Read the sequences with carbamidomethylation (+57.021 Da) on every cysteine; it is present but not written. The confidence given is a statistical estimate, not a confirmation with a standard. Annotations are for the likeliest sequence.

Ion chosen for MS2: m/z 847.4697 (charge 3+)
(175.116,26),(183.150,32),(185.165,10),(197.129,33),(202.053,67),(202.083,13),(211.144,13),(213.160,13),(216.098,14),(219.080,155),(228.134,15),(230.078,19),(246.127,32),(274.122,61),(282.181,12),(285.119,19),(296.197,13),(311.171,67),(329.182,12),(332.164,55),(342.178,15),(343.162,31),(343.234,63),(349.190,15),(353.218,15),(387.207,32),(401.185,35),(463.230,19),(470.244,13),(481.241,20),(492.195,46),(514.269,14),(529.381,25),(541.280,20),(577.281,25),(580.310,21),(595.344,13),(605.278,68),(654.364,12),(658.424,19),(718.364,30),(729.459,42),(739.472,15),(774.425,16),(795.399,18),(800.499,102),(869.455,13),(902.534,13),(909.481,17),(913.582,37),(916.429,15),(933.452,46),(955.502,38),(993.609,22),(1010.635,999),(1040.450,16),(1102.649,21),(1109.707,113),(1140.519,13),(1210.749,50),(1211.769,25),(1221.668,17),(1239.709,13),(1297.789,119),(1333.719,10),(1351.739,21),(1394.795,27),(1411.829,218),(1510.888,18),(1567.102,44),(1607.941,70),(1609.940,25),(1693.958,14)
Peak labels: 1010.635 = y9 | 1411.829 = y13 | 219.080 = b2 | 1297.789 = y12 | 1109.707 = y10 | 800.499 = y7 | 1607.941 = y15 | 605.278 = b5 | 311.171 = internal NPV | 274.122 = internal IC | 332.164 = b3 | 1210.749 = y11 | 492.195 = b4 | 933.452 = b8 | 729.459 = y6 | 913.582 = y8 | 197.129 = internal PV | 387.207 = internal ICI | 246.127 = internal IC-CO | 183.150 = internal PI-CO | 718.364 = b6 | 1394.795 = y13-NH3 | 175.116 = y1 | 529.381 = y4 | 577.281 = a5 | 993.609 = y9-NH3 | 541.280 = b5-CH4SO | 658.424 = y5 | 1510.888 = y14 | 916.429 = b8-NH3 | 353.218 = internal PIAA | 216.098 = internal TN | 869.455 = b8-CH4SO | 595.344 = internal PIAAEI | 211.144 = internal PI | 202.083 = internal NS | 654.364 = b6-CH4SO | 282.181 = internal PIA | 329.182 = internal ITN
Hits:
#1 AM(ox)ICIITNPVNSTVPIAAEILKR, 99%
Modifications: oxidation on M2
Molecular formula: C111H194N30O33S2
Mass error: +0.3 ppm
Share of listed intensity explained: 79%
Bonds covered: 18 of 22
Precursor neutral mass: 2539.387 Da

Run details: Origin (species): Schistosoma mansoni. Experimental condition: material: esophageal fragment; time: adult, 45 days after mouse infection. Peptides were generated by digestion with trypsin.